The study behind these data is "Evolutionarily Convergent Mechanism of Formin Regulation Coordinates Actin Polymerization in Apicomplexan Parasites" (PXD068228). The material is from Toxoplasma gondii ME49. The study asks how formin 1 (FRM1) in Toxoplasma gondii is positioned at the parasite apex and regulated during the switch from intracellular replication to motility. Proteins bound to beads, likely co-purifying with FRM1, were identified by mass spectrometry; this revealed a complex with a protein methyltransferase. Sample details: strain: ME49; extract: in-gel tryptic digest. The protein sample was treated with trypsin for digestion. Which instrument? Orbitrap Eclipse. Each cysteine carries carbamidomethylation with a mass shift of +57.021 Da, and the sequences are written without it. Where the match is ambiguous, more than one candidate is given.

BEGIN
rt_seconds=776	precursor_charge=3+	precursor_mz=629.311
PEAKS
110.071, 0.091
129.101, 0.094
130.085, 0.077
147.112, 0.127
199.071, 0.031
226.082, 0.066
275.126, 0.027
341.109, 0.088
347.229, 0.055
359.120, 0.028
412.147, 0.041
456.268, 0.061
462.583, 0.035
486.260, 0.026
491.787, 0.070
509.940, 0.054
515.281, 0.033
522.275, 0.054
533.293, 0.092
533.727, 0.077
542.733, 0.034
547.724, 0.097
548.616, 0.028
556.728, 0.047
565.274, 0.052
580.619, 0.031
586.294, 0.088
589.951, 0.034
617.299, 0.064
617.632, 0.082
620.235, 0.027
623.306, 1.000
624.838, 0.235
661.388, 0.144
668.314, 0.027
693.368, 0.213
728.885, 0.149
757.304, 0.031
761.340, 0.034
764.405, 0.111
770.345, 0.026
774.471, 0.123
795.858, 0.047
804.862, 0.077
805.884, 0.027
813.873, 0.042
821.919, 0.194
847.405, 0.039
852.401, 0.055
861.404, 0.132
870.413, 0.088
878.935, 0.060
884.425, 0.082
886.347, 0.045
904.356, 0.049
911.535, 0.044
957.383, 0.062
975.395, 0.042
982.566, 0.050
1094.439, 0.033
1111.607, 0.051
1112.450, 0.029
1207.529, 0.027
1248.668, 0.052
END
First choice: ENDAAHHEAHLKGESIK
ID confidence: almost certain, 99%
Runners-up: none
Monoisotopic mass: 1884.9078 Da | Backbone bonds with an ion: 15 of 16 | Protein's organism: Toxoplasma gondii
Ions assigned:
147.112 → y1
347.229 → y3
533.293 → y5
661.388 → y6
774.471 → y7
911.535 → y8
456.268 → y8^2
982.566 → y9
491.787 → y9^2
1111.607 → y10
1248.668 → y11
624.838 → y11^2
693.368 → y12^2
728.885 → y13^2
764.405 → y14^2
509.940 → y14^3
821.919 → y15^2
878.935 → y16^2
586.294 → y16^3
359.120 → b3
904.356 → b8
975.395 → b9
1112.450 → b10
556.728 → b10^2
770.345 → b14^2
813.873 → b15^2
870.413 → b16^2
129.101 → y1-18
130.085 → y1-17
515.281 → y5-18
226.082 → b2-18
341.109 → b3-18
412.147 → b4-18
757.304 → b7-18
886.347 → b8-18
957.383 → b9-18
1094.439 → b10-18
547.724 → b10-18^2
1207.529 → b11-18
668.314 → b12-18^2
761.340 → b14-18^2
804.862 → b15-18^2
861.404 → b16-18^2
623.306 → parent-18^3
275.126 → internal-HH
110.071 → imm. H